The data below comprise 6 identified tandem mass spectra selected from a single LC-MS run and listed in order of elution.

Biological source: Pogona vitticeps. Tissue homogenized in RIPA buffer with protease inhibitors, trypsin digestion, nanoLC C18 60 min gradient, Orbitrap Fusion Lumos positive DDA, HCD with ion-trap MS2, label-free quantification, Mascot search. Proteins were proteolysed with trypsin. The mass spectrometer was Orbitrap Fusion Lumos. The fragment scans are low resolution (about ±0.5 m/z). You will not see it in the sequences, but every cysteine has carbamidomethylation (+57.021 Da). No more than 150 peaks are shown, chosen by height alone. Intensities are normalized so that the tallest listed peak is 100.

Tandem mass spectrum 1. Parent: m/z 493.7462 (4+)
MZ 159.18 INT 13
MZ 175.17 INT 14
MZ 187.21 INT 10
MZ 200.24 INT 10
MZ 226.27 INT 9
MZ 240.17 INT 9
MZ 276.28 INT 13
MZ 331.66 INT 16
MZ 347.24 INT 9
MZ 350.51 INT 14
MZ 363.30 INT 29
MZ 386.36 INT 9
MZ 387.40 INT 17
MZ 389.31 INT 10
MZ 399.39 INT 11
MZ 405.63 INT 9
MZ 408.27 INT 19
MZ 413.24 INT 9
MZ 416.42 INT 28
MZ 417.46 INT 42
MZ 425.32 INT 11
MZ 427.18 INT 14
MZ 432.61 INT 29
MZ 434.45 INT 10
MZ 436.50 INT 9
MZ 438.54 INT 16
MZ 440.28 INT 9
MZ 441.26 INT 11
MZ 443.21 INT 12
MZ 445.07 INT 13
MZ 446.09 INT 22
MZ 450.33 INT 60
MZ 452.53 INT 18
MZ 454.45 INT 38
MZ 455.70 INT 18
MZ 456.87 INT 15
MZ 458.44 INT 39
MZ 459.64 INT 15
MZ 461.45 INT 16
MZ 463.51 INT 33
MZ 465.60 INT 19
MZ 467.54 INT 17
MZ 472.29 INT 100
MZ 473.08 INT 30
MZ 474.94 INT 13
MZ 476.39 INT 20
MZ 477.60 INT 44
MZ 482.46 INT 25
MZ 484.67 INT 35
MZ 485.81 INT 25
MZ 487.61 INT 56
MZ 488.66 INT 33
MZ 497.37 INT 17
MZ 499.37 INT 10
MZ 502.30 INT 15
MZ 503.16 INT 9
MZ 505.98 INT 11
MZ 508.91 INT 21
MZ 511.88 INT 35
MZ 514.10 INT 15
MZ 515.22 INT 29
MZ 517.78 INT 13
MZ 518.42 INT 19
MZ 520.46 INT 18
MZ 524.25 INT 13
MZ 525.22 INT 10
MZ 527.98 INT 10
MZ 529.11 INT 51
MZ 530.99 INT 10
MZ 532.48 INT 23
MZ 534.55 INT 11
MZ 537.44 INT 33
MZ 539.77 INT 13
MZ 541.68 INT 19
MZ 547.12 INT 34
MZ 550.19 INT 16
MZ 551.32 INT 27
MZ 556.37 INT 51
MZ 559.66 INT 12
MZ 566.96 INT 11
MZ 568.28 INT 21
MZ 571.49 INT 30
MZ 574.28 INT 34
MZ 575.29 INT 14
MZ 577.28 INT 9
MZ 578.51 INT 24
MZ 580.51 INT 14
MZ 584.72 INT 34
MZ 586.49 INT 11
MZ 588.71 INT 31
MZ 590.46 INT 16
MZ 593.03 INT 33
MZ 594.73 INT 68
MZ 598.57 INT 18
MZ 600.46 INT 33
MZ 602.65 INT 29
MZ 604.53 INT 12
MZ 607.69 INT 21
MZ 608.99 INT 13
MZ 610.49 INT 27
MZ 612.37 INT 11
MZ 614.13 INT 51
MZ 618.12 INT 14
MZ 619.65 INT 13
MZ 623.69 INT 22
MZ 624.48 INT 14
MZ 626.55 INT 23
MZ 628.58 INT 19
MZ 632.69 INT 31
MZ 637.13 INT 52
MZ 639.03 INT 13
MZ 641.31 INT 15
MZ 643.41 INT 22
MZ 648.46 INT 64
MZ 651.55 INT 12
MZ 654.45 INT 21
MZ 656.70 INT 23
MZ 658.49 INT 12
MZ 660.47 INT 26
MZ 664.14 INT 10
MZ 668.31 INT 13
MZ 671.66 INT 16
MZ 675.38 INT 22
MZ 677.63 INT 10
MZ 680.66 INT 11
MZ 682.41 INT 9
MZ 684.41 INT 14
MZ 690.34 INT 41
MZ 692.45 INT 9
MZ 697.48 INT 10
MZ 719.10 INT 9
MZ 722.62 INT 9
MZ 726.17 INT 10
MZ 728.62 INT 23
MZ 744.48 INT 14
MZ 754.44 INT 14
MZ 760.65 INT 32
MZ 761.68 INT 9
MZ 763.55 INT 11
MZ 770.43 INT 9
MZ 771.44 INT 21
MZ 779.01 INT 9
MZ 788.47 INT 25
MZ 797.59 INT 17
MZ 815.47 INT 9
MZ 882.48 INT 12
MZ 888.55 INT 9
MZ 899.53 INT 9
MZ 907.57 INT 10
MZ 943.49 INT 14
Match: HEARFSSQLQQQQQEK
Probability correct: 0.99
Could also be: none
Organism: Pogona vitticeps
Fragment annotation: {"276.28": "y2", "472.29": "b8²⁺", "529.11": "b9²⁺", "593.03": "b10²⁺", "641.31": "b5", "660.47": "y5", "788.47": "y6", "815.47": "b7", "943.49": "b8"}

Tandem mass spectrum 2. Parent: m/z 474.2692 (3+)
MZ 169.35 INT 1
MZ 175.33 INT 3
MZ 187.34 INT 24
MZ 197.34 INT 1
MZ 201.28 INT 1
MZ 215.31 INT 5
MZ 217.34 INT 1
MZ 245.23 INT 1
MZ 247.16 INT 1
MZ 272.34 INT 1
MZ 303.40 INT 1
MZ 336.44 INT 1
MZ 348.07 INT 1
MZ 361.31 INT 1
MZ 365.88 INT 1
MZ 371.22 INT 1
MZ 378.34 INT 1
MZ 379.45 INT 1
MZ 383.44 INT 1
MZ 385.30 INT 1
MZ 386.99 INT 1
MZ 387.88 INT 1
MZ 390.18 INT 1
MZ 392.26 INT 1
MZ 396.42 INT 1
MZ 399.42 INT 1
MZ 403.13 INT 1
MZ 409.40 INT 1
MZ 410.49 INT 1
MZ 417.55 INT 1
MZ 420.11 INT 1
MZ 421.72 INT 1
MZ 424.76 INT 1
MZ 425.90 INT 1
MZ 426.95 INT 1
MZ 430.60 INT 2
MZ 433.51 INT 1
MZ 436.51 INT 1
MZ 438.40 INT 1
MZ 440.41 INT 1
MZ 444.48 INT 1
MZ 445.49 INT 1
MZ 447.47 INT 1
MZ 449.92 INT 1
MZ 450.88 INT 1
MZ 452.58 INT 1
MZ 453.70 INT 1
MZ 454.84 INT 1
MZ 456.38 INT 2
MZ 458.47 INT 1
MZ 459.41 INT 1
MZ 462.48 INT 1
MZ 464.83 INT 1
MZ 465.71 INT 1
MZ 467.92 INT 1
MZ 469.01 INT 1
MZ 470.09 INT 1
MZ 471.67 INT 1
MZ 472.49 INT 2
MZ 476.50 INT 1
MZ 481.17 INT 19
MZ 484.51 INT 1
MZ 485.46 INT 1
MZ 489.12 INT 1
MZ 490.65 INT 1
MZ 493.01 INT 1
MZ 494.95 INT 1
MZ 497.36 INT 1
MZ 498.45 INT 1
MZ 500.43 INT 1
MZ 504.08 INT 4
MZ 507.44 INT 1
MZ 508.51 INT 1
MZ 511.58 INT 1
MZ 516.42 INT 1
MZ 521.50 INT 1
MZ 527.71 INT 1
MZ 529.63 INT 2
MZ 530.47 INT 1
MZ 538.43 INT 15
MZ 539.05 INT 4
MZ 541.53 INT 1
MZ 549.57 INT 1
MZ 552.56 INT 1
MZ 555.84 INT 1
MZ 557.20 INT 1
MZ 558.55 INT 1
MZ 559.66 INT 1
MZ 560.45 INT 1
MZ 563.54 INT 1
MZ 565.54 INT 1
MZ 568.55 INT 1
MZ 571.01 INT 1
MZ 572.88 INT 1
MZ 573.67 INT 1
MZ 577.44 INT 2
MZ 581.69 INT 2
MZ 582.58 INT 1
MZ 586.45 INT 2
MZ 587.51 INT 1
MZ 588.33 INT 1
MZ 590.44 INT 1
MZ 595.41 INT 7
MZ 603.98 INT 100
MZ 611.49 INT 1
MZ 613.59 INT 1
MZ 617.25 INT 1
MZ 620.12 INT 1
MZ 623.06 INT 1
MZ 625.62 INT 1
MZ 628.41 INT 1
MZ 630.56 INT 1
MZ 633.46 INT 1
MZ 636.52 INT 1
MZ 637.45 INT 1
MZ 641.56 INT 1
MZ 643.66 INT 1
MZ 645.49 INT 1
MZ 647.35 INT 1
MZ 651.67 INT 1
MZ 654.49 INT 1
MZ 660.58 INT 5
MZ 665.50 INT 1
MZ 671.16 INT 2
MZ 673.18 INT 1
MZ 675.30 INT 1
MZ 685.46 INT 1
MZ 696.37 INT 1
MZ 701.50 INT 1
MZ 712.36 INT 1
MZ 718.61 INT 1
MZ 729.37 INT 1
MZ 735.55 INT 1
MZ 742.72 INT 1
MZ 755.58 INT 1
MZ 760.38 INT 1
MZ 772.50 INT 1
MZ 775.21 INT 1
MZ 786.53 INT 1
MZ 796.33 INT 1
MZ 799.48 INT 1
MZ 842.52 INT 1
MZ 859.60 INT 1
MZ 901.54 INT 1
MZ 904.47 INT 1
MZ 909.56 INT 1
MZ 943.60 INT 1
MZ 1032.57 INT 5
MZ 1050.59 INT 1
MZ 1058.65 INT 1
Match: TIMDTSTIVRKR
Probability correct: 0.99
Could also be: none
Organism: Pogona vitticeps
Fragment annotation: {"175.33": "y1", "187.34": "a2", "215.31": "b2", "430.60": "y7²⁺", "481.17": "y8²⁺", "529.63": "y9-H2O²⁺", "538.43": "y9²⁺", "603.98": "y10²⁺", "660.58": "y11²⁺"}

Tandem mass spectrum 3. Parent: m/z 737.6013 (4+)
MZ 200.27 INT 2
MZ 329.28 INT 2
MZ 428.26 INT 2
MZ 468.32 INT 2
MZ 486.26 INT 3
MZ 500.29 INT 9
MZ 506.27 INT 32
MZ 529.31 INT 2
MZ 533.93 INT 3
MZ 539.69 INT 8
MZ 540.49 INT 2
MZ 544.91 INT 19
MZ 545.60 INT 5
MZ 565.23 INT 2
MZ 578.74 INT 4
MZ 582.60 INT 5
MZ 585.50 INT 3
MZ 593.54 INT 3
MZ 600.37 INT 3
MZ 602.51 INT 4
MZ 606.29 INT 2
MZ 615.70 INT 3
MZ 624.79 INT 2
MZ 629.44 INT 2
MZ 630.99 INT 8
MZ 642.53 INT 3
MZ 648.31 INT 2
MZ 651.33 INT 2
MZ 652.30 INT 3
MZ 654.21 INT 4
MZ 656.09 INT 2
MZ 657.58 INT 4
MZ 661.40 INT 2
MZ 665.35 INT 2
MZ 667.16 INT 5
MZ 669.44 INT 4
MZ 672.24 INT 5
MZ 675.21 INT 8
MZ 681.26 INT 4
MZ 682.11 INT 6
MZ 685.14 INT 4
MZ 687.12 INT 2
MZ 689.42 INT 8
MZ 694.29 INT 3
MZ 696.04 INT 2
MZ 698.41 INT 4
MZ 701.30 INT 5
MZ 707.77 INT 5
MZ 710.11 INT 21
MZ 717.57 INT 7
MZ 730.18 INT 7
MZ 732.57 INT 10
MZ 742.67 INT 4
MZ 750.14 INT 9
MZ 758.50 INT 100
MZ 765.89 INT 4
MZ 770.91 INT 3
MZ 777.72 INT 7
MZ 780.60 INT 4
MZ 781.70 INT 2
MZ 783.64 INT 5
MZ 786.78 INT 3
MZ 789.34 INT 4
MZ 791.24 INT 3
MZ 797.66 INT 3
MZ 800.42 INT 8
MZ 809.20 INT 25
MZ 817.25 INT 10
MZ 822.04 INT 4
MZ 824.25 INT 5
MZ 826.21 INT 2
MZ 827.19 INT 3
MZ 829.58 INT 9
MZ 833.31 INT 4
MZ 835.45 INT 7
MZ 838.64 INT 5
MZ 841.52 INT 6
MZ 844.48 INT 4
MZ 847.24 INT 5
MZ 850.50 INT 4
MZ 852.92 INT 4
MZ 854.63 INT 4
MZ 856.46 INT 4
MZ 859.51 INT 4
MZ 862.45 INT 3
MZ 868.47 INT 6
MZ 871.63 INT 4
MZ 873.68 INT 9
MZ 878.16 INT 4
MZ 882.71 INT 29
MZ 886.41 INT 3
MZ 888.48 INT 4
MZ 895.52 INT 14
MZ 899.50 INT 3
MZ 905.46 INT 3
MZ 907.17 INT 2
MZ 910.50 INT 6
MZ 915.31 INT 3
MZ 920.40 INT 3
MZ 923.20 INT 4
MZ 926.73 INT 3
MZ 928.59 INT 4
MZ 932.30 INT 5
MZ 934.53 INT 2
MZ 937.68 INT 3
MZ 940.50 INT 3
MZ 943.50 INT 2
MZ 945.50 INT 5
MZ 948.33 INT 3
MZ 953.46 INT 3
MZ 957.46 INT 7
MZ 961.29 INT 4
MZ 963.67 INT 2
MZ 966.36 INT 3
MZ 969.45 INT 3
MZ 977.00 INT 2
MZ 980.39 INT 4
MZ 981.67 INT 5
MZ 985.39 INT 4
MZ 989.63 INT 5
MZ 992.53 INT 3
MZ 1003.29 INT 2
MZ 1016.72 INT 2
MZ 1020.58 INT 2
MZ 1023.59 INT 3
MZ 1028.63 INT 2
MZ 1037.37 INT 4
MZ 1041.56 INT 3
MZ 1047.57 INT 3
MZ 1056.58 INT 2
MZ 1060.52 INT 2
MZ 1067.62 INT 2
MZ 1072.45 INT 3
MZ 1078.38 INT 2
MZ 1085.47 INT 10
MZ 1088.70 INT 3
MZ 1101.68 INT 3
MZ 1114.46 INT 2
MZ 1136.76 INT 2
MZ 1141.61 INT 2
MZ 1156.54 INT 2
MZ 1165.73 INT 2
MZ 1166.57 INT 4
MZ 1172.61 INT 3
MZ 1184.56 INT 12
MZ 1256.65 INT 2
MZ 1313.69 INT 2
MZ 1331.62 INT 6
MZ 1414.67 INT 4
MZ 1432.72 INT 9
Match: AKEPSSPGTDDVFTPGTGDSPSNQRIMR
Probability correct: 0.99
Could also be: none
Organism: Pogona vitticeps
Fragment annotation: {"200.27": "b2", "329.28": "b3", "500.29": "y14-H2O³⁺ or y14-NH3³⁺", "506.27": "y14³⁺", "544.91": "y9²⁺", "600.37": "b6", "710.11": "y13²⁺", "758.50": "y14²⁺", "809.20": "y15²⁺", "817.25": "y6", "882.71": "y16²⁺", "1085.47": "b11", "1184.56": "b12", "1331.62": "b13", "1432.72": "b14"}

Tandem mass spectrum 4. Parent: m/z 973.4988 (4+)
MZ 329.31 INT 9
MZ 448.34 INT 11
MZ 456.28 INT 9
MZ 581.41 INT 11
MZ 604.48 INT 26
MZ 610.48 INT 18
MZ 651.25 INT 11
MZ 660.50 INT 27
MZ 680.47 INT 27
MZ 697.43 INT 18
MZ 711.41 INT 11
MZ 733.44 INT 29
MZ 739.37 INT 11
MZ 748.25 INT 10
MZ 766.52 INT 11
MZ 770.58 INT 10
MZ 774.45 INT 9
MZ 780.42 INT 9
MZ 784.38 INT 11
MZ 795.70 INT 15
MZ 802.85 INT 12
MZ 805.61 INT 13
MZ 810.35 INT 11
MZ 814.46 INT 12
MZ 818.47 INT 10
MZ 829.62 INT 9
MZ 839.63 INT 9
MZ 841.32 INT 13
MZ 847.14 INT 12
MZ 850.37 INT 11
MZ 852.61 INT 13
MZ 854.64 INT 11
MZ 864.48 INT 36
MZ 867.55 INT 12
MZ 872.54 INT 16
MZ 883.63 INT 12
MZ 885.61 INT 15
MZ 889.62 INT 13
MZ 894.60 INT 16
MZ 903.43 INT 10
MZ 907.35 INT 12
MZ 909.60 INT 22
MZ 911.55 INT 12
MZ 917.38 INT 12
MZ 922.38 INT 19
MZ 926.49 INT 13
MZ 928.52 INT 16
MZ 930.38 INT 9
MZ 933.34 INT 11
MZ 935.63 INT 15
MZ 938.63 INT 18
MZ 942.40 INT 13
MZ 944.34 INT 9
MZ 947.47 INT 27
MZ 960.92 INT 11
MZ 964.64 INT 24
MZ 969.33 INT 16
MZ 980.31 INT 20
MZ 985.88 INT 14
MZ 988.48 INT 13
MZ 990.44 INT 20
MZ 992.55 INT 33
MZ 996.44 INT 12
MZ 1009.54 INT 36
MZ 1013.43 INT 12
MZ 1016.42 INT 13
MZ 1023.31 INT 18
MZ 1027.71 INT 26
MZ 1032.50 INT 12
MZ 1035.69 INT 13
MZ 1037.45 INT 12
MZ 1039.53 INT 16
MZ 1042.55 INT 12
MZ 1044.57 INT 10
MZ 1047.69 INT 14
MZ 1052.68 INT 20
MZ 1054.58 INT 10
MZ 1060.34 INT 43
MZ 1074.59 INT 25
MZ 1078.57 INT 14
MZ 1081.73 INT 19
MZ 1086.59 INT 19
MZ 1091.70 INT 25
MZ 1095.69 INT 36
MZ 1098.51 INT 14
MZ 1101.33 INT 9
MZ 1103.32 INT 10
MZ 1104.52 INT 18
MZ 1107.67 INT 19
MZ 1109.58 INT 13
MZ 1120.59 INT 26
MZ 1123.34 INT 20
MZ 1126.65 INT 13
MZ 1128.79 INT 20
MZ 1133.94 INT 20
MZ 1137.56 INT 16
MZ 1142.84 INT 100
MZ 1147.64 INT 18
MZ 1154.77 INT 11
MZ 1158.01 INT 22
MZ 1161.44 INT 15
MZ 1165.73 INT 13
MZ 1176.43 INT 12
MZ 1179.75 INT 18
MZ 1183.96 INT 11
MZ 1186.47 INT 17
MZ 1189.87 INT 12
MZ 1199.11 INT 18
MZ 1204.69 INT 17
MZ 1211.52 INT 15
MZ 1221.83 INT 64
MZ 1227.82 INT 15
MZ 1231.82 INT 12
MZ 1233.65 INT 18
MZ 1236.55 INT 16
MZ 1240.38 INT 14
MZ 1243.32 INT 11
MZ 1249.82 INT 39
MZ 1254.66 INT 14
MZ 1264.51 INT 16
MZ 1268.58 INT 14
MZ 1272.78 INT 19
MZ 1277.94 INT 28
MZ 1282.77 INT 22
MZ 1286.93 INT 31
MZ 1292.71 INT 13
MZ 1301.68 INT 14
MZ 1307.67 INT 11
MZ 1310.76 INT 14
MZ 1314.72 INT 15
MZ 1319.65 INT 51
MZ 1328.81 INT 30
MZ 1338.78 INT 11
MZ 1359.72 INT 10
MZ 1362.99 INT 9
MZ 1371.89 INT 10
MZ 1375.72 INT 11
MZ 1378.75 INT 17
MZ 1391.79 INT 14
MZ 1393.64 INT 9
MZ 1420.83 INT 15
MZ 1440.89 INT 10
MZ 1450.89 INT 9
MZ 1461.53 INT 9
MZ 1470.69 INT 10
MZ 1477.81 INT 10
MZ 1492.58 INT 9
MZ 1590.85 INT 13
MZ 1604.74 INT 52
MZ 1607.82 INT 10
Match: SKLPALSPDPTQSATLPLRTPDPSTPTEQMEGVLCR
Probability correct: 0.99
Could also be: none
Organism: Pogona vitticeps
Fragment annotation: {"329.31": "b3", "448.34": "y3", "604.48": "y5", "610.48": "b6", "680.47": "b7-NH3", "697.43": "b7 or b14²⁺", "733.44": "y6", "864.48": "y7", "909.60": "b9 or b18²⁺", "992.55": "y8", "1104.52": "y9-NH3", "1107.67": "b11", "1142.84": "y20²⁺", "1249.82": "y22²⁺", "1286.93": "b25²⁺", "1301.68": "y11-H2O", "1319.65": "y11", "1328.81": "y24²⁺", "1477.81": "b15-NH3", "1604.74": "y14"}

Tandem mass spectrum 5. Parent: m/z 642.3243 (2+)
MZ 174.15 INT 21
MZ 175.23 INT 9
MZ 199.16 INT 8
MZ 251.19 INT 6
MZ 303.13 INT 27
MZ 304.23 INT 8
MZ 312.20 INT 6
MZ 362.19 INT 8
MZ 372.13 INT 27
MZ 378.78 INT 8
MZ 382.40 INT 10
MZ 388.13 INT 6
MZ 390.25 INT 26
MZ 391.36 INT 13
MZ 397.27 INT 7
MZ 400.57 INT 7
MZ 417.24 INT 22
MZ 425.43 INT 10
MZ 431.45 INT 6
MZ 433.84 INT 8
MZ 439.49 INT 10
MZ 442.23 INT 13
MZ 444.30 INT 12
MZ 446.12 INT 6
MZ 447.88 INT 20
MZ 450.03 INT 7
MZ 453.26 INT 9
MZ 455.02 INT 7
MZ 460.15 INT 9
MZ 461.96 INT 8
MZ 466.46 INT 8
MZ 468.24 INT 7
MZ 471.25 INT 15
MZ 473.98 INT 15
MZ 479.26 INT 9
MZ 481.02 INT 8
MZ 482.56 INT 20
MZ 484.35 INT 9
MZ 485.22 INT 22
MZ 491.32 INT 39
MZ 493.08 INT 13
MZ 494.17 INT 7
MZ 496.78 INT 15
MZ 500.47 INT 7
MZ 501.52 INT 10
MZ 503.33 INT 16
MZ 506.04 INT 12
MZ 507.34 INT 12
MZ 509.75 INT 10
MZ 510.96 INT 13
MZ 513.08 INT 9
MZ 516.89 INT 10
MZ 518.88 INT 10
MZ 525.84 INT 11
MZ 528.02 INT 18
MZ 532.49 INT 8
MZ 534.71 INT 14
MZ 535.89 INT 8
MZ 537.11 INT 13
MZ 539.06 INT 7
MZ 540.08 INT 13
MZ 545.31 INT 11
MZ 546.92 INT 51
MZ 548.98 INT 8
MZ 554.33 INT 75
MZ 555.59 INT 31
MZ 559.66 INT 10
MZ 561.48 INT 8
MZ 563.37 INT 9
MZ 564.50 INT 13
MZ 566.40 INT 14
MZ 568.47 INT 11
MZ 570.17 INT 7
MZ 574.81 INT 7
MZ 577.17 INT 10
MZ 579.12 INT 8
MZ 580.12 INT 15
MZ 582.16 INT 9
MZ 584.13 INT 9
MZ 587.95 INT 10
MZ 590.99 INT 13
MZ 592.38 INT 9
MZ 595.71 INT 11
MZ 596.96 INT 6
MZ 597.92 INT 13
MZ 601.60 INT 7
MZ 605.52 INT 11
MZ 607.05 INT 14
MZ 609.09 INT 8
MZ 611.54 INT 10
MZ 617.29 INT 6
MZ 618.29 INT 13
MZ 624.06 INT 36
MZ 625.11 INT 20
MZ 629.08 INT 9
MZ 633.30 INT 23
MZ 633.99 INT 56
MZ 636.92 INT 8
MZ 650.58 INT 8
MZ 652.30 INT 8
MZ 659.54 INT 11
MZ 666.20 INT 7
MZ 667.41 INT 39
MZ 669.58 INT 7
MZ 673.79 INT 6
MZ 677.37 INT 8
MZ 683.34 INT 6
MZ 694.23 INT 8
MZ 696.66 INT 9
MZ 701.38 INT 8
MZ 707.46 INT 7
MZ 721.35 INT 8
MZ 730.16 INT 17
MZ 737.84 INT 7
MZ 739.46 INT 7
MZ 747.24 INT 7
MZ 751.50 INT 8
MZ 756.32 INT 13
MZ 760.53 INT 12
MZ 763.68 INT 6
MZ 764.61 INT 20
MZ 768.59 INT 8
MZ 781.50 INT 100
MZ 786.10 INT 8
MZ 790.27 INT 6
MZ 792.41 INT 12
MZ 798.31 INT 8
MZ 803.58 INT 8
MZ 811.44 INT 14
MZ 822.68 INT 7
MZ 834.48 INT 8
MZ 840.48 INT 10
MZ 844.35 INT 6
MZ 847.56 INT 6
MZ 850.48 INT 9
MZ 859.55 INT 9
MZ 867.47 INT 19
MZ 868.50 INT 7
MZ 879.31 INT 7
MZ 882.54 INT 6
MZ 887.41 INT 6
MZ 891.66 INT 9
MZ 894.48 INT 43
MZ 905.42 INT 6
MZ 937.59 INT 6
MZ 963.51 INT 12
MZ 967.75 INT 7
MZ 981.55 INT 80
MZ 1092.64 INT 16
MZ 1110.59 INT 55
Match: (ac)-MESLNLHLER
Probability correct: 0.99
Could also be: none
Organism: Pogona vitticeps
Fragment annotation: {"174.15": "b1", "303.13": "b2", "304.23": "y2", "362.19": "a3", "372.13": "b3-H2O", "390.25": "b3", "417.24": "y3", "485.22": "b4-H2O", "491.32": "y8²⁺", "503.33": "b4", "554.33": "y4", "555.59": "b9²⁺ or y9²⁺", "617.29": "b5", "633.30": "parent-H2O²⁺", "667.41": "y5", "781.50": "y6", "867.47": "b7", "868.50": "b7 isotope", "894.48": "y7", "963.51": "b8-NH3 or y8-H2O", "981.55": "y8", "1110.59": "y9"}

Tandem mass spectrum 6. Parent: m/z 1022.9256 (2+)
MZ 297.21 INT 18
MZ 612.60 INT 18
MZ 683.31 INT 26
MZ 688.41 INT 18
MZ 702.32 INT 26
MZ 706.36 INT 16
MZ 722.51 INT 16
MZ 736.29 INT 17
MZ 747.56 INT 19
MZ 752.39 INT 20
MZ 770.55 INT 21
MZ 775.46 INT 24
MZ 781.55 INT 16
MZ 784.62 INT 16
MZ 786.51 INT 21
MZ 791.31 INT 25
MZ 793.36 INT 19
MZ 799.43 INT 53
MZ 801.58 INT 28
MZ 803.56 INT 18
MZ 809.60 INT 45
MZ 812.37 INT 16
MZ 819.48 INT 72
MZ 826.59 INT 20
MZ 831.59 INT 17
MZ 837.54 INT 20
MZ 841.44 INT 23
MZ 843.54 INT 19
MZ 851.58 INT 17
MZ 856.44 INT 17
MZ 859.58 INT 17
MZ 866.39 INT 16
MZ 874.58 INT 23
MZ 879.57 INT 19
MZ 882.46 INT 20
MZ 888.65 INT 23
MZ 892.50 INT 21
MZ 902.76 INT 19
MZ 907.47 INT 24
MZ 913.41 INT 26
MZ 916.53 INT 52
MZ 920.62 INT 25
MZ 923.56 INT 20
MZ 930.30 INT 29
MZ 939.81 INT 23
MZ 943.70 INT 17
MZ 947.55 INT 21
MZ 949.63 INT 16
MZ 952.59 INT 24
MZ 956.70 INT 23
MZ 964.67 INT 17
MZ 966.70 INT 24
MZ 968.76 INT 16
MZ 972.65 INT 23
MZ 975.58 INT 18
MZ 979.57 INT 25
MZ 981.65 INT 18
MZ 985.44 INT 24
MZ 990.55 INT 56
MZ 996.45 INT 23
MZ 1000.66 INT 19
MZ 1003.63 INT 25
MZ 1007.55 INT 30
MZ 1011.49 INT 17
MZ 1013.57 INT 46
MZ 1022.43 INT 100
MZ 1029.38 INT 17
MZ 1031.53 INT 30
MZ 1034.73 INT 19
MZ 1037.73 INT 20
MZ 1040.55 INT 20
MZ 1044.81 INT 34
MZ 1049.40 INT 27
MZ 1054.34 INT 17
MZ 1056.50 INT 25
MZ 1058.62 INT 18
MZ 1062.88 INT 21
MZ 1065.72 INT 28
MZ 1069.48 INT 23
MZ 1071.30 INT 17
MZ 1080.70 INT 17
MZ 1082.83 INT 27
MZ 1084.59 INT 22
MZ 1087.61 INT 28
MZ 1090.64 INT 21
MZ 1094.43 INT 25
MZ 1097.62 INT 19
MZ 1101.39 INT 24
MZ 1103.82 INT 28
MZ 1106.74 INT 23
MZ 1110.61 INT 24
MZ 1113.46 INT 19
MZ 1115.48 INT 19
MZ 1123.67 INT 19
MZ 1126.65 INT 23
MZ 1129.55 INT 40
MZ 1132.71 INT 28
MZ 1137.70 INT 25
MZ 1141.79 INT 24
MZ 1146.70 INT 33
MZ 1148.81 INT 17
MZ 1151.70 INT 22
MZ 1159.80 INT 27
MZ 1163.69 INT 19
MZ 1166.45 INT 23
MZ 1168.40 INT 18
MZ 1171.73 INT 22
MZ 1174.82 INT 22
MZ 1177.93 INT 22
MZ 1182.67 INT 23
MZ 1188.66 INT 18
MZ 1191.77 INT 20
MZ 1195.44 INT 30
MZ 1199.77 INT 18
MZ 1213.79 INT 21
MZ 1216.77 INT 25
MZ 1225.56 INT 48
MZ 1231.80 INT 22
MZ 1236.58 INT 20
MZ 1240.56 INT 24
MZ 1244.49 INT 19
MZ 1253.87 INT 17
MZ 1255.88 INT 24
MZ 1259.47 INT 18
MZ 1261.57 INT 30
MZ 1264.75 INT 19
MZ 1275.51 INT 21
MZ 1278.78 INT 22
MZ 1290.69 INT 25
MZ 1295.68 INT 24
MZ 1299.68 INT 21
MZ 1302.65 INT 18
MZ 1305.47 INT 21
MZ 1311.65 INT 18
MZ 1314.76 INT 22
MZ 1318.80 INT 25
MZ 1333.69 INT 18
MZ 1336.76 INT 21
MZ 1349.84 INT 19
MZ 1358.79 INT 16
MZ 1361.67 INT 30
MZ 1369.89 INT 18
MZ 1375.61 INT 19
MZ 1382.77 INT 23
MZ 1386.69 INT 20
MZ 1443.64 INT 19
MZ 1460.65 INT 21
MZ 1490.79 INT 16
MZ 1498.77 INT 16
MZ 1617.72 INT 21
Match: SGPDPDHLPPPNYDDMFM
Probability correct: 0.90
Could also be: none
Organism: Pogona vitticeps
Fragment annotation: {"297.21": "y2", "688.41": "b7-H2O", "706.36": "b7", "819.48": "b8", "916.53": "b9", "979.57": "y17²⁺", "1013.57": "b10", "1110.61": "b11", "1129.55": "y9", "1617.72": "b15"}